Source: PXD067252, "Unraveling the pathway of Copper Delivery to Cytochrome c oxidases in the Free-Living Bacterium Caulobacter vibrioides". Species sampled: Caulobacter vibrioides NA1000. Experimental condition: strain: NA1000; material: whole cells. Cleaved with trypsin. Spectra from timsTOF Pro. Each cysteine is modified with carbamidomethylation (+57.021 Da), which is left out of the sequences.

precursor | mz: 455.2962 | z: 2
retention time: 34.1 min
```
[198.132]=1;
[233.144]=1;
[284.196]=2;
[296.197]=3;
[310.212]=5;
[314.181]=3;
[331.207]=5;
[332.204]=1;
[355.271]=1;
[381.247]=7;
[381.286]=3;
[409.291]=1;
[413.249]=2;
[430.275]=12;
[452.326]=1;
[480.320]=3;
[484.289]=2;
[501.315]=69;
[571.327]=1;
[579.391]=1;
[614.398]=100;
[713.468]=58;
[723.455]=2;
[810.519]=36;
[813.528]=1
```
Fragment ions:
m/z 331.207: y3
m/z 430.275: y4
m/z 501.315: y5
m/z 614.398: y6
m/z 713.468: y7
m/z 810.519: y8
m/z 296.197: b3
m/z 480.320: b5
m/z 579.391: b6
m/z 314.181: y3-NH3
m/z 413.249: y4-NH3
m/z 484.289: y5-NH3
m/z 452.326: a5
m/z 284.196: internal-VIA
m/z 310.212: internal-PVI
m/z 381.247: internal-PVIA
Candidate: VPVIAVVGR
Confidence: confident, 99%
Mods: none | Chemical formula: C42H76N12O10 | Monoisotopic mass: 908.5807 Da | Mass error: -3.2 ppm | Share of listed intensity explained: 96% | Backbone bonds with an ion: 6 of 8 | Protein: Threonine--tRNA ligase (thrS, B8GZS7) | Position in protein: 596-604 | Organism: Caulobacter vibrioides | Precursor neutral mass: 908.578 Da